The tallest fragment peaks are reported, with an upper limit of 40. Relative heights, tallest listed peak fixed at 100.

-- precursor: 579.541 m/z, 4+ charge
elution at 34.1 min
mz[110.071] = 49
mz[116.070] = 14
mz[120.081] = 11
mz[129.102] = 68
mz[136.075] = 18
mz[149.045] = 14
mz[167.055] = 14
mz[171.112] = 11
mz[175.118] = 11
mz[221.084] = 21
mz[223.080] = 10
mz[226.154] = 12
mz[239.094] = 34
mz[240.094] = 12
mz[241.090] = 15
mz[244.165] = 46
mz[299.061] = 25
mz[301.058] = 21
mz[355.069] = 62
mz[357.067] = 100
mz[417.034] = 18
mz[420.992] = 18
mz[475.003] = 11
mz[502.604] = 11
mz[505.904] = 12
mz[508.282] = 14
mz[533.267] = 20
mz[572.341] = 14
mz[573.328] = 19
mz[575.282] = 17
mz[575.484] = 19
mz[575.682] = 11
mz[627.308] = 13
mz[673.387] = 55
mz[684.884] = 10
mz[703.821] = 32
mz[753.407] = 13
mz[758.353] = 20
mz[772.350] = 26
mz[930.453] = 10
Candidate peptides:
* PTEKDEYACRVNHVTLSQPK (confidence 0.90)
Calculated mass: 2314.1376 Da
Intensity explained: 38%
Bonds covered: 6 of 19
Protein: Beta-2-microglobulin (B2M, P61769)
Residues: 92-111
Organism: Homo sapiens
Order not fixed by the main ion series: P1-K4, D5-N12, L16-Q18, P19-K20
Peak assignments:
H immonium: 110.071
y1-H2O: 129.102
Y immonium: 136.075
a2: 171.112
y2-H2O: 226.154
y2: 244.165
y5: 572.341
precursor-NH3⁴⁺: 575.282
y6: 673.387
b12²⁺: 703.821
b13²⁺: 772.350
y16²⁺: 930.453

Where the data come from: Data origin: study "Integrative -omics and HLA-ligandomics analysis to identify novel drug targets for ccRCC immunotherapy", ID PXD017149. Species sampled: Homo sapiens. Sample details: material: tumor tissue; clinical group: clear cell renal cell carcinoma; extract: HLA class II peptides (Tü39 and L243 immunoprecipitation). No protease was used to prepare these peptides. Peptides were fragmented with HCD and the spectra were recorded on LTQ Orbitrap.